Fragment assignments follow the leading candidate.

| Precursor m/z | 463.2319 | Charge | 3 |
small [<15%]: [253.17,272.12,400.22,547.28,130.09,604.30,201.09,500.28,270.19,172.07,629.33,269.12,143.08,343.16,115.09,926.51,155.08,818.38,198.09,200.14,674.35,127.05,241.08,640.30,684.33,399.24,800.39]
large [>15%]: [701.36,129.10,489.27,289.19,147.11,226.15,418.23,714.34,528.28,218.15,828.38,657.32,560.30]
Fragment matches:
- 115.09: internal-AA-28
- 129.10: y1-18
- 130.09: y1-17
- 143.08: internal-AA
- 147.11: y1
- 172.07: internal-GN
- 200.14: y2-18
- 201.09: internal-AE
- 218.15: y2
- 253.17: b2-17
- 270.19: b2
- 272.12: internal-AAE
- 289.19: y3
- 343.16: internal-AAEA
- 399.24: b3
- 400.22: y4-18
- 418.23: y4
- 489.27: y5
- 500.28: a4
- 528.28: b4
- 560.30: y6
- 640.30: b5-17
- 657.32: b5
- 674.35: y7
- 714.34: b6
- 800.39: a7
- 828.38: b7
Proposed sequence: IREEEGNAAEAAK
Match confidence: firm
Modifications: none; Chemical formula: C56H94N18O23; Calculated monoisotopic mass: 1386.6739 Da; Mass error: -0.0 ppm; Explained intensity: 69%; Protein: 26S proteasome non-ATPase regulatory subunit 12 (LOC118264598, A0A2H1WLC9); Position in protein: 155-167; Measured neutral mass: 1386.674 Da; Order taken from the database: I1-R2

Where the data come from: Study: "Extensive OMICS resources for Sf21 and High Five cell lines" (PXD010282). The study covers Spodoptera frugiperda and Trichoplusia ni. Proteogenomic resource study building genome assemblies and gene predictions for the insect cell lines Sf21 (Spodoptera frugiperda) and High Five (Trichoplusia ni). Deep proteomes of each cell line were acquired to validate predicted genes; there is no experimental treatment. Experimental condition: strain: Sf21; material: cells; extract: tryptic peptides, high pH reversed-phase prefractionated; method: MaxQuant Andromeda peak list, HCD FTMS. Proteins were cut into peptides with trypsin. Fragment peaks have been charge-reduced to 1+ wherever their charge could be determined.